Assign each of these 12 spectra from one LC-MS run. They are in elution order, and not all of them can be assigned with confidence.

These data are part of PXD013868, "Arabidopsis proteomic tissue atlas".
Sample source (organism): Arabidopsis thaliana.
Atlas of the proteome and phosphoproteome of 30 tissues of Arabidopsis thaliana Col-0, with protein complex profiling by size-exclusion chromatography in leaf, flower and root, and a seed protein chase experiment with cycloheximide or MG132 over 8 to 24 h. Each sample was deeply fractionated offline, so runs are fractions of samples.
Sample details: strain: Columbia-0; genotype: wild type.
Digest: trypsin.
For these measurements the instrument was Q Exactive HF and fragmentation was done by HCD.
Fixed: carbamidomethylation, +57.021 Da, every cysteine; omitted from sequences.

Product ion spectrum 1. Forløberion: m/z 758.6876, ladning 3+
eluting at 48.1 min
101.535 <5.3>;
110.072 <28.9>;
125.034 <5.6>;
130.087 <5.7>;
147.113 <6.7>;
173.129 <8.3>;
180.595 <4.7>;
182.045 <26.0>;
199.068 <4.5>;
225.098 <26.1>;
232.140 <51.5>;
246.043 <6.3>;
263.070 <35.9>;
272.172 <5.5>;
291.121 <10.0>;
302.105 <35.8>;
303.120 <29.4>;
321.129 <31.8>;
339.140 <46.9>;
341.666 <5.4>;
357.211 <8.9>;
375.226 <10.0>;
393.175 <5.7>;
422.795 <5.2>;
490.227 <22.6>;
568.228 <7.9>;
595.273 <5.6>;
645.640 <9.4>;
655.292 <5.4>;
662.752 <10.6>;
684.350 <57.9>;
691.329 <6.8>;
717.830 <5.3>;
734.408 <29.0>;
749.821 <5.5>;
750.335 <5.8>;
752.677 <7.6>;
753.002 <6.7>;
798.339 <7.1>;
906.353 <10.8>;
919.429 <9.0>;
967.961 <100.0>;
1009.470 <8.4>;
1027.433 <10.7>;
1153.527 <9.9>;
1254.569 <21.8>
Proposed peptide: NSHPPEEDLRYETTVSADGR isolated at M+1
Match probability: 0.60
Also possible: none
Peak labels:
| m/z | ion |
|---|---|
| 110.072 | immonium H |
| 225.098 | SH internal |
| 232.140 | y2 |
| 321.129 | b3-H2O |
| 339.140 | b3 |
| 645.640 | y17+++ |
| 684.350 | y12++ |
| 691.329 | y18+++ |
| 752.677 | p-NH3+++ |
| 906.353 | b8 |
| 919.429 | y16++ |
| 967.961 | y17++ |

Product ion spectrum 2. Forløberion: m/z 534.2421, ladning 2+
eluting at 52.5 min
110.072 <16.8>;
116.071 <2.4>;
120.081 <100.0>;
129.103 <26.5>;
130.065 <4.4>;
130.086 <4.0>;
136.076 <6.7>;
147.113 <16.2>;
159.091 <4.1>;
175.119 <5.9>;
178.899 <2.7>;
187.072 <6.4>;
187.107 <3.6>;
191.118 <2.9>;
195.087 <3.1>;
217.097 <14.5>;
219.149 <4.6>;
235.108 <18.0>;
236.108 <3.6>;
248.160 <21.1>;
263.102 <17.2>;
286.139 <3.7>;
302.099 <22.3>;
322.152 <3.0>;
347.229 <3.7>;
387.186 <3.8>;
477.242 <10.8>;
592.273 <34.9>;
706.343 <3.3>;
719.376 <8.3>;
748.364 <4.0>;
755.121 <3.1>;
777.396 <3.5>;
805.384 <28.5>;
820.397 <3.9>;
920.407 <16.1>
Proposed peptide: FDGGVN[+0.9840]GSWK
Match probability: 0.99
Also possible: none
Mass error: -2.2 ppm
Bonds covered: 6 of 9
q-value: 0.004
Peak labels:
| m/z | ion |
|---|---|
| 120.081 | immonium F |
| 129.103 | y1-H2O |
| 130.086 | y1-NH3 |
| 147.113 | y1 |
| 159.091 | immonium W |
| 235.108 | a2 |
| 263.102 | b2 |
| 477.242 | y4 |
| 592.273 | y5 |
| 748.364 | y7 |
| 805.384 | y8 |
| 920.407 | y9 |

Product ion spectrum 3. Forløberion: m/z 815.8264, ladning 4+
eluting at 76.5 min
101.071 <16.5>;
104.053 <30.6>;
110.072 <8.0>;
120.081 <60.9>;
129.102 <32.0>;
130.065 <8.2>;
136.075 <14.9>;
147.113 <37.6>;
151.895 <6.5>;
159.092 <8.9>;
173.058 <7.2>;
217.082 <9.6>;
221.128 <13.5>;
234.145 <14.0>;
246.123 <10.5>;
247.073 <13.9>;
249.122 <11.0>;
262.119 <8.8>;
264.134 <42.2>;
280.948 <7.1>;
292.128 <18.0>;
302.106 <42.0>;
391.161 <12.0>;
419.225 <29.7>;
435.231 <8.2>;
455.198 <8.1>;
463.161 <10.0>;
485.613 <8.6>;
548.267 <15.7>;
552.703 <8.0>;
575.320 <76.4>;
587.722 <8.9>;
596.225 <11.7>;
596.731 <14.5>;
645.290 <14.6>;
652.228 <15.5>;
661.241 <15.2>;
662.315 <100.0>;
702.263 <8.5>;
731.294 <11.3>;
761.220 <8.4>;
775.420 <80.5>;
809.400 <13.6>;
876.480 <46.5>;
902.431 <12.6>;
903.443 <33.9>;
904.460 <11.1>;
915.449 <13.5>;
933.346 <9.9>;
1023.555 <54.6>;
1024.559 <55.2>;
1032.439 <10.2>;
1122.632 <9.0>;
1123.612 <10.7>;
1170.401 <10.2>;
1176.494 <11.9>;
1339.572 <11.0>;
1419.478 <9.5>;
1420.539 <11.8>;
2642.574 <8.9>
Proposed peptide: MDCGHCFCNNCWTEHFTVQINEGQSK isolated at M+1
Match probability: 0.60
Also possible: MDCGHCFCN[+0.9840]NCWTEHFTVQINEGQSK (confidence 0.15); MDCGHCFCNN[+0.9840]CWTEHFTVQINEGQSK (confidence 0.15)
Peak labels, assuming the first:
| m/z | ion |
|---|---|
| 101.071 | immonium Q |
| 104.053 | immonium M |
| 110.072 | immonium H |
| 120.081 | immonium F |
| 129.102 | y1-H2O |
| 147.113 | y1 |
| 159.092 | immonium W |
| 234.145 | y2 |
| 247.073 | b2 |
| 419.225 | y4 |
| 548.267 | y5 |
| 645.290 | y6-NH3 |
| 662.315 | y6 |
| 761.220 | b6 |
| 809.400 | y14++ |
| 902.431 | y15++ |
| 903.443 | y8 |
| 1170.401 | b18-NH3++ |
| 1176.494 | y19++ |

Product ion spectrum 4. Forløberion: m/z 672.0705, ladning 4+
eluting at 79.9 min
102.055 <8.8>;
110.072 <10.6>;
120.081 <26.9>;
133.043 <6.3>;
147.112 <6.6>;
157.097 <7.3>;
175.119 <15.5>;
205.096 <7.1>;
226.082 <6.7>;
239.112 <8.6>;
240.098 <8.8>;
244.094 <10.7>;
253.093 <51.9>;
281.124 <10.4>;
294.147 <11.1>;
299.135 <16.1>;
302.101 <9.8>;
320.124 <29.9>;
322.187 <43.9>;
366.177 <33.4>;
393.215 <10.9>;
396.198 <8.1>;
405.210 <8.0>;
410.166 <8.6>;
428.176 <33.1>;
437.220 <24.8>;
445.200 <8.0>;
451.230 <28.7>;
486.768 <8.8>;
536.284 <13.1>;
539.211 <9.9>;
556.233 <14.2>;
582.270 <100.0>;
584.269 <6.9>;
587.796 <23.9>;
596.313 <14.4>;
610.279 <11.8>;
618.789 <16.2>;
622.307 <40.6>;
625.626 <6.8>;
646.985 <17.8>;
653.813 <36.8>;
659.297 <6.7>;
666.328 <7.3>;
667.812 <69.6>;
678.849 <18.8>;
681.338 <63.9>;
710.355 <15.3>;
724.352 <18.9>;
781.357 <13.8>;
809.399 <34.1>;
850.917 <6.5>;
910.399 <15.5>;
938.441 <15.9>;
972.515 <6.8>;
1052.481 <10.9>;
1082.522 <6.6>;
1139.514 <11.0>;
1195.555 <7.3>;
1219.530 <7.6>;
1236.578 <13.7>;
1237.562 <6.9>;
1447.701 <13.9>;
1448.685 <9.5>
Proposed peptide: DHLAVVTHVSDCLPSNEQVMEFR isolated at M+2
Match probability: 0.99
Also possible: none
Bonds covered: 16 of 22
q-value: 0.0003
Peak labels:
| m/z | ion |
|---|---|
| 102.055 | immonium E |
| 110.072 | immonium H |
| 120.081 | immonium F |
| 133.043 | immonium C(cam) |
| 175.119 | y1 |
| 226.082 | NE-H2O internal |
| 239.112 | TH internal |
| 244.094 | NE internal |
| 253.093 | b2 |
| 281.124 | PSN-H2O internal |
| 299.135 | PSN internal |
| 322.187 | y2 |
| 366.177 | b3 |
| 396.198 | y6-H2O++ |
| 428.176 | PSNE internal |
| 451.230 | y3 |
| 486.768 | b9++ |
| 536.284 | b5 |
| 556.233 | PSNEQ internal |
| 582.270 | y4 |
| 587.796 | b11++ |
| 610.279 | y10-NH3++ |
| 618.789 | y10++ |
| 625.626 | b17+++ |
| 666.328 | y11-H2O++ |
| 667.812 | b12++ |
| 681.338 | y5 |
| 724.352 | b13++ |
| 809.399 | y6 |
| 938.441 | y7 |
| 1052.481 | y8 |
| 1139.514 | y9 |
| 1219.530 | y10-NH3 |
| 1236.578 | y10 |
| 1447.701 | b13 |

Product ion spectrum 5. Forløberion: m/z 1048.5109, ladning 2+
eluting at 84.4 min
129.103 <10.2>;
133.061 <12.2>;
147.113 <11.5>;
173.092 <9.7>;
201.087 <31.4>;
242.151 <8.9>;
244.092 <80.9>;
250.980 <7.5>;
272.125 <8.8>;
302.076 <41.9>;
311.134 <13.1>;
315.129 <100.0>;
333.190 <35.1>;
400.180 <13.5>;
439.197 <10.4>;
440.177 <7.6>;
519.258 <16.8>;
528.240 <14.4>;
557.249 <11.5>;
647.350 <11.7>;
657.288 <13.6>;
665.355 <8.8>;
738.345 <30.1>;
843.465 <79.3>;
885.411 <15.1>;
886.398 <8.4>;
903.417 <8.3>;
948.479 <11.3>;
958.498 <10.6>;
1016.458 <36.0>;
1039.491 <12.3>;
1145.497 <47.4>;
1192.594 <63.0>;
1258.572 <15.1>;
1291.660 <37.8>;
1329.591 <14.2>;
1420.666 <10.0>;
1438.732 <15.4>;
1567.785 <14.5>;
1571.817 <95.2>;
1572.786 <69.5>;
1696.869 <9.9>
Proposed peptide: AEAQGAEFVSFDPVKGEWK isolated at M+1
Match probability: 0.99
Also possible: none
Bonds covered: 13 of 18
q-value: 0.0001
Peak labels:
| m/z | ion |
|---|---|
| 129.103 | y1-H2O |
| 147.113 | y1 |
| 173.092 | a2 |
| 201.087 | b2 |
| 272.125 | b3 |
| 333.190 | y2 |
| 400.180 | b4 |
| 439.197 | b5-H2O |
| 440.177 | b5-NH3 |
| 519.258 | y4 |
| 528.240 | b6 |
| 647.350 | y5 |
| 657.288 | b7 |
| 843.465 | y7 |
| 885.411 | b9-H2O |
| 886.398 | b9-NH3 |
| 903.417 | b9 |
| 958.498 | y8 |
| 1039.491 | p-NH3++ |
| 1192.594 | y10 |
| 1291.660 | y11 |
| 1438.732 | y12 |
| 1567.785 | y13 |

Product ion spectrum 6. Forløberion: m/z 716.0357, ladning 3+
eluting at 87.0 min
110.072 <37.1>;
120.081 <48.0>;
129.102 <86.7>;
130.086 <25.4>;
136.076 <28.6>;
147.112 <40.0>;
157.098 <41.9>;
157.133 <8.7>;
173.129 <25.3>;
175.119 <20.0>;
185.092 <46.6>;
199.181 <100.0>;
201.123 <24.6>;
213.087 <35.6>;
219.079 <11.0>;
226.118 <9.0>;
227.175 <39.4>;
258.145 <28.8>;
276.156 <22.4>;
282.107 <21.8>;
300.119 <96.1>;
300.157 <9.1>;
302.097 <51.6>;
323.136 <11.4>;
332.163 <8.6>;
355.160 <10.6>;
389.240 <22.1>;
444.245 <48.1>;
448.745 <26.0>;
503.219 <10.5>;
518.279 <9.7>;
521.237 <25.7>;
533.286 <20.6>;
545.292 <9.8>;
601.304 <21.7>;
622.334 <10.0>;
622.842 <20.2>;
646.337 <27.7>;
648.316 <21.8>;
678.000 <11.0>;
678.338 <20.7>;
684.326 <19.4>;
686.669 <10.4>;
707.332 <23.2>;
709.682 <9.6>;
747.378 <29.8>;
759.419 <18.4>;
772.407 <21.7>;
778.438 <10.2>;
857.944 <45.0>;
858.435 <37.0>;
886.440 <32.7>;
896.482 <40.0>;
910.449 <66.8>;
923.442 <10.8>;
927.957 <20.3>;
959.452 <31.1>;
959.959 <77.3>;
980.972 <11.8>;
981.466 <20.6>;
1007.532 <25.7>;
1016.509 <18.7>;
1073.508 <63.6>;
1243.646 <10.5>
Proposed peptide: ILM[+15.9949]DQFHHVSAAFLELEK isolated at M+2
Match probability: 0.85
Also possible: ILMDQFH[+15.9949]HVSAAFLELEK isolated at M+2 (confidence 0.05); ILM[+15.9949]DQ[+0.9840]FHHVSAAFLELEK isolated at M+1 (confidence 0.05)
Bonds covered: 9 of 17
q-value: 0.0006
Peak labels, assuming the first:
| m/z | ion |
|---|---|
| 110.072 | immonium H |
| 120.081 | immonium F |
| 129.102 | y1-H2O |
| 130.086 | y1-NH3 |
| 147.112 | y1 |
| 199.181 | a2 |
| 227.175 | b2 |
| 258.145 | y2-H2O |
| 276.156 | y2 |
| 389.240 | y3 |
| 518.279 | y4 |
| 545.292 | y10-NH3++ |
| 622.334 | y11++ |
| 622.842 | y11++ M+1 |
| 648.316 | b11++ |
| 709.682 | p-NH3+++ |
| 778.438 | y6 |
| 959.452 | y16++ |
| 959.959 | y16++ M+1 |
| 1007.532 | y9 |
| 1243.646 | y11 |

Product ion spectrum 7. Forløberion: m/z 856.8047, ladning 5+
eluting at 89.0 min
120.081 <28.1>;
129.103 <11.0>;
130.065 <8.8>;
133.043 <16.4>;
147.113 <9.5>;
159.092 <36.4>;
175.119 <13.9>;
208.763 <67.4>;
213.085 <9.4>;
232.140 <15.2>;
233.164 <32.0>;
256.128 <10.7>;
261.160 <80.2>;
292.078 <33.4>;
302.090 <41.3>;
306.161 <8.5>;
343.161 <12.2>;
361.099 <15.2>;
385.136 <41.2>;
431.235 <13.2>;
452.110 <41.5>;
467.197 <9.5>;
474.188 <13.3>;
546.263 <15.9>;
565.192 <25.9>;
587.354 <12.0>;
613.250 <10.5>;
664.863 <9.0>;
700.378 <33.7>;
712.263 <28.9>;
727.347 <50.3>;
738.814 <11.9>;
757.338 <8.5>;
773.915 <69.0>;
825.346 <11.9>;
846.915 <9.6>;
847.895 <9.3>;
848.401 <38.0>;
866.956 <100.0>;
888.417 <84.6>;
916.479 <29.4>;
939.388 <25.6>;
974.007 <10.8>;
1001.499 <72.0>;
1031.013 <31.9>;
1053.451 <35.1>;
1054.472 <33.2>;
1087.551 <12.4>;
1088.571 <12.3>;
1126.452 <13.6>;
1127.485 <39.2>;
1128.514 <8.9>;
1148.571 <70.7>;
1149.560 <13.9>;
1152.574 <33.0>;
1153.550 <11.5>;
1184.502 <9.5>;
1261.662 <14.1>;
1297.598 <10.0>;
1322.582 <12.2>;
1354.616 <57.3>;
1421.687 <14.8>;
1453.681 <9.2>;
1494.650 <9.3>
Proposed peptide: VSSMSSSGDKCPVGNPDGDVELNDVWFAYPSRPSHMILK isolated at M+1
Match probability: 0.85
Also possible: none
Bonds covered: 12 of 38
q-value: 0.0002
Peak labels:
| m/z | ion |
|---|---|
| 120.081 | immonium F |
| 129.103 | y1-H2O |
| 133.043 | immonium C(cam) |
| 147.113 | y1 |
| 159.092 | immonium W |
| 256.128 | b3-H2O |
| 343.161 | LND internal |
| 385.136 | PDGD internal |
| 613.250 | PDGDVE internal |
| 664.863 | y11++ |
| 700.378 | y12++ |
| 738.814 | b15-NH3++ |
| 773.915 | y13++ |
| 866.956 | y14++ |
| 916.479 | y15++ |
| 939.388 | b19++ |
| 974.007 | y16++ |
| 1031.013 | y17++ |
| 1053.451 | b21++ |
| 1087.551 | y18++ |
| 1126.452 | b11 |
| 1322.582 | b13 |

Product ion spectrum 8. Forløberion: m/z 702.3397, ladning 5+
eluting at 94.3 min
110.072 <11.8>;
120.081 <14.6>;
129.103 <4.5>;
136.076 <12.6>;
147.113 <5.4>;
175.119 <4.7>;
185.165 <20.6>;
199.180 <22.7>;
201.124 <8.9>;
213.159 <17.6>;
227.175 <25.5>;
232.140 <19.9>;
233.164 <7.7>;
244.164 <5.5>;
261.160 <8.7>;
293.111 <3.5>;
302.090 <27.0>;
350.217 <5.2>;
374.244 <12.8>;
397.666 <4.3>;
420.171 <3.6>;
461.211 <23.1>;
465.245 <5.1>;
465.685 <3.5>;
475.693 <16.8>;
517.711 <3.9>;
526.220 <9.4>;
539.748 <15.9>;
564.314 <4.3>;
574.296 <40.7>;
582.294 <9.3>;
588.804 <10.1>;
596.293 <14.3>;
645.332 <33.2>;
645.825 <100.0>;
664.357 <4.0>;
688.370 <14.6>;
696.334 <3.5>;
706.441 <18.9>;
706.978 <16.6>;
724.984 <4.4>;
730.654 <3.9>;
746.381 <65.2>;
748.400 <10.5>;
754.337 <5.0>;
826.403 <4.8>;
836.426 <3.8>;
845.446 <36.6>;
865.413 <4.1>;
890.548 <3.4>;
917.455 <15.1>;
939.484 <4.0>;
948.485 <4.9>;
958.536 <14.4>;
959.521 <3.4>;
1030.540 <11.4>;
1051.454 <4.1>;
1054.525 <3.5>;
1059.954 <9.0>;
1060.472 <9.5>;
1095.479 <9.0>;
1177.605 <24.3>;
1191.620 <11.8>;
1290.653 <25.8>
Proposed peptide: GHHDDM[+15.9949]LQTAELVHQSSTDAASSLLVTALNDGR isolated at M+2
Match probability: 0.90
Also possible: none
Bonds covered: 13 of 32
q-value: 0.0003
Peak labels:
| m/z | ion |
|---|---|
| 110.072 | immonium H |
| 175.119 | y1 |
| 232.140 | y2 |
| 350.217 | LVH internal |
| 461.211 | y4 |
| 475.693 | b8++ |
| 526.220 | b9++ |
| 574.296 | y5 |
| 645.332 | y6 |
| 706.978 | b19+++ |
| 730.654 | b20+++ |
| 746.381 | y7 |
| 754.337 | b21+++ |
| 845.446 | y8 |
| 958.536 | y9 |
| 1051.454 | b19-NH3++ |
| 1059.954 | b19++ |
| 1095.479 | b20++ |

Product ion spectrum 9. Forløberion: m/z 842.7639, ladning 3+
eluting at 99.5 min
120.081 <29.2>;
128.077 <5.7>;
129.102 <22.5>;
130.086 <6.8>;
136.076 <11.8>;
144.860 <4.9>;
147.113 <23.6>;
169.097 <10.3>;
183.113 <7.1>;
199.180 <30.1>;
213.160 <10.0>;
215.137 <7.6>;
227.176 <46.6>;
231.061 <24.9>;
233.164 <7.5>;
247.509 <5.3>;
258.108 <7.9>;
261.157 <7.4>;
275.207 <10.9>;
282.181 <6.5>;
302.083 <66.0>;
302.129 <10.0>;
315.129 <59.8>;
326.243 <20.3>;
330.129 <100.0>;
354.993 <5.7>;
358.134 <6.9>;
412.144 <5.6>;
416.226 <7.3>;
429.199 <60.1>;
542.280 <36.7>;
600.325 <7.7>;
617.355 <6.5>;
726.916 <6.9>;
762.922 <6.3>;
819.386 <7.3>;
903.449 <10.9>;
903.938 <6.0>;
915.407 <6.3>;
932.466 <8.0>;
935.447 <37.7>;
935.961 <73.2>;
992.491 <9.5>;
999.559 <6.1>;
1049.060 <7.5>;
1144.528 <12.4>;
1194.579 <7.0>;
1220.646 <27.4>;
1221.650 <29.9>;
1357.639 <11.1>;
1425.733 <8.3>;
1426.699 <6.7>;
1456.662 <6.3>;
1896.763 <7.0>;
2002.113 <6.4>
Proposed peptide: DDVVILPAFGAGVDEM[+15.9949]YVLNDKK isolated at M+2
Match probability: 0.90
Also possible: none
Bonds covered: 9 of 22
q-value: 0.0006
Peak labels:
| m/z | ion |
|---|---|
| 120.081 | immonium F |
| 129.102 | y1-H2O |
| 130.086 | y1-NH3 |
| 136.076 | immonium Y |
| 147.113 | y1 |
| 231.061 | b2 |
| 275.207 | y2 |
| 282.181 | LPA internal |
| 302.129 | a3 |
| 326.243 | VIL internal |
| 330.129 | b3 |
| 429.199 | b4 |
| 542.280 | b5 |
| 600.325 | y5-NH3 |
| 617.355 | y5 |
| 903.449 | y17-CH4SO++ |
| 935.447 | y17++ |
| 1426.699 | y12 |

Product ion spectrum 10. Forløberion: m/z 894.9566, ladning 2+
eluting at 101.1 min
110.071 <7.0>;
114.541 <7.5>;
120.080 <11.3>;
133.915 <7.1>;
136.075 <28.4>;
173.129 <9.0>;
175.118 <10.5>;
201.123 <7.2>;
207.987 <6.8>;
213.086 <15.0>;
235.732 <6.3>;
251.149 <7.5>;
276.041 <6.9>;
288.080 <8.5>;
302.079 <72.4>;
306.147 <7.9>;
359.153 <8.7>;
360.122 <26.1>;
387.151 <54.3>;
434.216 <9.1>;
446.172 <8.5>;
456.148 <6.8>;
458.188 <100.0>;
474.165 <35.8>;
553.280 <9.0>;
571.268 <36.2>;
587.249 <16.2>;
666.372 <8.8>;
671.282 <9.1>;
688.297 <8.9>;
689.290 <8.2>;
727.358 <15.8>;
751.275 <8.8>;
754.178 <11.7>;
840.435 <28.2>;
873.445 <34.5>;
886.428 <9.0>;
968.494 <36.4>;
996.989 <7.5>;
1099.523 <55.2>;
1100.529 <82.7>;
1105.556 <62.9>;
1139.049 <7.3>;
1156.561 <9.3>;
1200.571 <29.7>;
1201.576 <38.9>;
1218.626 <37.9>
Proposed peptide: [+43.0058]-EDVALLHQIGFNAYR
Match probability: 0.90
Also possible: none
Mass error: +1.8 ppm
Bonds covered: 9 of 14
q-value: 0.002
Peak labels:
| m/z | ion |
|---|---|
| 110.071 | immonium H |
| 120.080 | immonium F |
| 136.075 | immonium Y |
| 175.118 | y1 |
| 251.149 | LH internal |
| 288.080 | b2 |
| 359.153 | a3 |
| 387.151 | b3 |
| 458.188 | b4 |
| 553.280 | y9++ |
| 571.268 | b5 |
| 666.372 | y11++ |
| 727.358 | y6 |
| 840.435 | y7 |
| 886.428 | p-NH3++ |
| 968.494 | y8 |
| 1105.556 | y9 |
| 1218.626 | y10 |

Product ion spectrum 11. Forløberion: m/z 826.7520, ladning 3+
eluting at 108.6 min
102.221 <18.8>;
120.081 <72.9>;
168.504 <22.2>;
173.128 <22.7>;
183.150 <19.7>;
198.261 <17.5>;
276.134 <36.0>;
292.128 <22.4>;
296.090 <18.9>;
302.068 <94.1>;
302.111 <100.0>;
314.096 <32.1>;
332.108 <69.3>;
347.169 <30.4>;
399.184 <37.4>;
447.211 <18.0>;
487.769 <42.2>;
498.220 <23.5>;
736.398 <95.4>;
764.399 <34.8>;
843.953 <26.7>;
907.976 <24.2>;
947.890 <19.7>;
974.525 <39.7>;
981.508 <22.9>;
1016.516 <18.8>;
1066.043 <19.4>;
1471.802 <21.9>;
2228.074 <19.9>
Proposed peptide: EDSIAFQVDPSMDLALQELAKR isolated at M+2
Match probability: 0.50
Also possible: EDSIAFQ[+0.9840]VDPSMDLALQELAKR isolated at M+1 (confidence 0.05)
Peak labels, assuming the first:
| m/z | ion |
|---|---|
| 120.081 | immonium F |
| 314.096 | b3-H2O |
| 332.108 | b3 |
| 347.169 | AFQ internal |
| 498.220 | b5-H2O |
| 736.398 | y13++ |
| 1016.516 | y18++ |
| 1471.802 | y13 |

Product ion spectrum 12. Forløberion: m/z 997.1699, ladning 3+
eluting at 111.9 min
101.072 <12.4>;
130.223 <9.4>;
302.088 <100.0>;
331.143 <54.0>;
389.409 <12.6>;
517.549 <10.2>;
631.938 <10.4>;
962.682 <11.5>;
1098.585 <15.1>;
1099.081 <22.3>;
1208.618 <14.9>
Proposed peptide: AMQIEGYPIEGLSIGGHETCIIFPSLR isolated at M+1
Match probability: 0.60
Also possible: none
Peak labels:
| m/z | ion |
|---|---|
| 101.072 | immonium Q |
| 331.143 | b3 |
| 1098.585 | y20++ |
| 1099.081 | y20++ M+1 |
| 1208.618 | y22++ |